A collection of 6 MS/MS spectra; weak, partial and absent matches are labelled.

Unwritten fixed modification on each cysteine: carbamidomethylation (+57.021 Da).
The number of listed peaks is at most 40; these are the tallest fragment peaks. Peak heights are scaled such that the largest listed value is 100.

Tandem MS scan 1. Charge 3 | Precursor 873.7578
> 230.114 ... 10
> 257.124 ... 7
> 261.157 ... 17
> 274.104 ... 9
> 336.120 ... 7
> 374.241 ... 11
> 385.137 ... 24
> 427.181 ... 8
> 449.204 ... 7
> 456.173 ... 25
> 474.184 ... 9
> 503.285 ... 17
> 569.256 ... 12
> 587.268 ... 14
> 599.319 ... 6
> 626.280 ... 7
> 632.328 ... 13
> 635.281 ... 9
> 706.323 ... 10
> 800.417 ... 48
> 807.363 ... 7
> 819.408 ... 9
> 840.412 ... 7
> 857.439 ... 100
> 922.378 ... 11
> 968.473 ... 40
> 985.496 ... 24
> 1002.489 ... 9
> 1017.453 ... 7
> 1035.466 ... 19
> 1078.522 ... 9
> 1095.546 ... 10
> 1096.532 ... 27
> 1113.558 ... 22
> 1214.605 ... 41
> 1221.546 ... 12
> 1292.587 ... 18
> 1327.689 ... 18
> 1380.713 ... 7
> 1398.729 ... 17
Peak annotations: y2 +NK (261.157), y3 +L (374.241), y4 +E (503.285), y5 +E (632.328), y7 +PA (800.417), y8 +G (857.439), y9 +Q (985.496), y10 +Q (1113.558), y11 +T (1214.605), y12 +L (1327.689), y13 +A (1398.729), b5 (474.184), b6 +L (587.268), b9 +GYD (922.378), b10 +L (1035.466), b11 +W (1221.546), b12 +A (1292.587), y8-NH3 (840.412), y9-NH3 (968.473), y10-H2O (1095.546), y10-NH3 (1096.532), y13-H2O (1380.713), b4-H2O (385.137), b5-H2O (456.173), b6-H2O (569.256), b7-H2O (626.280), b10-H2O (1017.453), internal TQ (230.114), internal QQ (257.124), internal ASD (274.104), internal GYD (336.120), internal PAEE (427.181), internal LGYD (449.204)
Ranking:
  EASDALGYDLWALTQQGPAEELNK | confident, 99%
Mods: none
Formula: C115H175N29O41
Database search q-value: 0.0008
Observed mass: 2618.252 Da
Order taken from the database: E1-A5, G7-D9, P18-A19, N23-K24

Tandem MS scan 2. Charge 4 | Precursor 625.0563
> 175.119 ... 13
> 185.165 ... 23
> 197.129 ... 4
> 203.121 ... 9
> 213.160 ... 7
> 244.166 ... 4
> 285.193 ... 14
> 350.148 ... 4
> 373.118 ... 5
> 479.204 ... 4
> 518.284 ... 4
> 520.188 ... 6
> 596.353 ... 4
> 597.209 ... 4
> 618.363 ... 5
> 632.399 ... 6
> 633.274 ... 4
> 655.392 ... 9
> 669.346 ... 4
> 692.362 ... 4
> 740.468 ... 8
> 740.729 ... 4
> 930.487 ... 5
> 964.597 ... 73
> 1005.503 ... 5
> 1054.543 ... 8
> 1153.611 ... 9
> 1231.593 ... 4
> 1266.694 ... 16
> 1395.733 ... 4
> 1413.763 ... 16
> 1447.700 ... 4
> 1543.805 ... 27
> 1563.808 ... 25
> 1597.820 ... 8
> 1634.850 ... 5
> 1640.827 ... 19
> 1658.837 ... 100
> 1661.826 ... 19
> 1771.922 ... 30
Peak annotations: y2 +PK (244.166), y4 +HH (518.284), y8 (930.487), y12 (1395.733), y14 +PA (1563.808), y15 +A (1634.850), y18++ +DFI (1005.503), a2 (203.121)
Ranking:
  MVPCDFIAPAITHNPLSDHHPK | probable, 90%
Mods: only the fixed ones
Formula: C111H169N31O31S2
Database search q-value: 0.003
Observed mass: 2496.196 Da
Order taken from the database: M1-C4, D5-I7, P9-A10, I11-N14, P15-D18, P21-K22

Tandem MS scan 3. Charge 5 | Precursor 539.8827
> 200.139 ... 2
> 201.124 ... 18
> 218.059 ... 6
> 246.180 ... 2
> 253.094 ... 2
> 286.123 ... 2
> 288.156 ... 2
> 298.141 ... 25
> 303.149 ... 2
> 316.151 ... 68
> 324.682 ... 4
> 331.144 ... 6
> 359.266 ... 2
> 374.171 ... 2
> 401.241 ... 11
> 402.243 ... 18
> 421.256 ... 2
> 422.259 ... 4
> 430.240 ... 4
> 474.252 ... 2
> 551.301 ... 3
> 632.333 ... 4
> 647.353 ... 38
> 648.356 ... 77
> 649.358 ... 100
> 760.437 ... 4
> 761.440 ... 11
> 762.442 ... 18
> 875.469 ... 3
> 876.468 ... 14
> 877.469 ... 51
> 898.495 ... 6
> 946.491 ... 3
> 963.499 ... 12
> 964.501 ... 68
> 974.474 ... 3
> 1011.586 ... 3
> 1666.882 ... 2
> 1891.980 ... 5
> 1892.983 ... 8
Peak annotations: y2 +VK (246.180), y3 +I (359.266), y8 (898.495), y9 +I (1011.586), y15 (1666.882), y17 +PE (1892.983), b2 +CG (218.059), b3 +I (331.144), y11-H2O++ (647.353), a3 (303.149)
Ranking:
  CGIATTAKPENALGHYITDSVHIVK | probable, 90%
Mods: only the fixed ones
Formula: C118H191N33O37S
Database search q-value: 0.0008
Observed mass: 2694.377 Da
Order taken from the database: C1-G2, A4-K8, P9-E10, N11-Y16, T18-H22, V24-K25

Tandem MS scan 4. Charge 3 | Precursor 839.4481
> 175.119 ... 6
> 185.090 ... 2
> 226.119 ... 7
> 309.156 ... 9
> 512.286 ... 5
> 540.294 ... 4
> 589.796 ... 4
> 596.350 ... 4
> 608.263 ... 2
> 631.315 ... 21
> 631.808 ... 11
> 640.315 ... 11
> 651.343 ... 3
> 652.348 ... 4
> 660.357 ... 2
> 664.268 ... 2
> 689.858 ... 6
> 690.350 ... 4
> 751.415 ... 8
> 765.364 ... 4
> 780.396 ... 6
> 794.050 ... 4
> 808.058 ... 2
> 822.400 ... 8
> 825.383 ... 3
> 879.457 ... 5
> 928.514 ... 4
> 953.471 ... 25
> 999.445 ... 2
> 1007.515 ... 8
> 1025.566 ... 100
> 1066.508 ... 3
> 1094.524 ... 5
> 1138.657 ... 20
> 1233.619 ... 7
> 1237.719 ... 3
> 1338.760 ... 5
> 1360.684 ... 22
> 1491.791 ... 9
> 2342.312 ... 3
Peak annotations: y4 (512.286), y8 (928.514), y9 +P (1025.566), y10 +L (1138.657), y11 +V (1237.719), y12 +T (1338.760), b6 (652.348), b7 +V (751.415), b9 +SD (953.471), b11++ +PQ (589.796), b12++ +T (640.315), b13++ +V (689.858), b14 +L (1491.791), b12-H2O++ (631.315), b12-NH3++ (631.808), b13-H2O (1360.684), internal PQ (226.119)
Ranking:
  KHESGIVSDPQTVLPTTTLHEVK | probable, 90%
Mods: none
Formula: C110H182N30O37
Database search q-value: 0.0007
Observed mass: 2515.322 Da
Order taken from the database: K1-I6, S8-D9, P10-Q11, T16-L19, H20-K23

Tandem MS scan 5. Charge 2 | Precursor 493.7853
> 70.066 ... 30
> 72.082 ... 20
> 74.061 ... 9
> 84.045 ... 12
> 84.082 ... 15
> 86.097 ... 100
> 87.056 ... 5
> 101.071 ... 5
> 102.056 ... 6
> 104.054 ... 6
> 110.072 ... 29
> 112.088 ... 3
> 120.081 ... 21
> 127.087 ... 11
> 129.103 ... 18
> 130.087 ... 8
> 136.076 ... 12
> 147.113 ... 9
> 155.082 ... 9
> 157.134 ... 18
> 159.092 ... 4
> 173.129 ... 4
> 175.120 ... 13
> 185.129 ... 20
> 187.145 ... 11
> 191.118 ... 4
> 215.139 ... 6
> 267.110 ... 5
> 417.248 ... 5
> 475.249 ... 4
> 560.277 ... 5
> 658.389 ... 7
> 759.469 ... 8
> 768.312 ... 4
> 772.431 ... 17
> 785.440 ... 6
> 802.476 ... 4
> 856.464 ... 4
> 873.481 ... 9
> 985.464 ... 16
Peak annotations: y1 +R (175.120), y3 +IE (417.248), y6 +GAI (658.389), y7 +N (772.431), y8 +T (873.481), b2 +IT (215.139), y8-NH3 (856.464), a2 (187.145), T immonium (74.061), E-H2O immonium (84.045), L/I immonium (86.097), N immonium (87.056), E immonium (102.056), R-NH3 immonium (112.088)
Ranking:
  ITNGAIIER | probable, 90%
Mods: none
Formula: C42H75N13O14
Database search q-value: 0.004
Observed mass: 985.556 Da
Order taken from the database: G4-I6, I7-E8

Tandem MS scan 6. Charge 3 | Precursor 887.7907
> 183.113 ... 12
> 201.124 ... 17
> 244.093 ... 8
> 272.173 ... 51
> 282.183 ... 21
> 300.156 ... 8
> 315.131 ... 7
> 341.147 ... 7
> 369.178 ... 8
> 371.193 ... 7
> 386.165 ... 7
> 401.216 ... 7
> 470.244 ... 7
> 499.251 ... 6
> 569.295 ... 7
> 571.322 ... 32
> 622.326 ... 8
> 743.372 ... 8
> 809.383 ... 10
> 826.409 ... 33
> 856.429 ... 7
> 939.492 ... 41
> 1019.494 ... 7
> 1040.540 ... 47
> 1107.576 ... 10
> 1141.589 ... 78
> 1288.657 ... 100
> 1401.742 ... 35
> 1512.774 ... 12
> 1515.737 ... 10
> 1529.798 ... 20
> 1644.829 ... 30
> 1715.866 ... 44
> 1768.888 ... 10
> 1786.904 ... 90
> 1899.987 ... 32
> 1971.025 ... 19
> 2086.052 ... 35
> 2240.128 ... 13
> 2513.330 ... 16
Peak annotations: nothing assigned
Ranking: not identified
Observed mass: 2660.350 Da

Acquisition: The sample was sourced from Enterobacter cloacae. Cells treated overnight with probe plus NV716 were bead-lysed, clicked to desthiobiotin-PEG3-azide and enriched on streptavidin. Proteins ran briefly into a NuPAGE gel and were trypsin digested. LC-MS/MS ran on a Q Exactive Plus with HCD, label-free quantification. Digested with trypsin. MS used: Q Exactive Plus. The peak lists were processed by MaxQuant, which moves fragments of known charge to their 1+ m/z.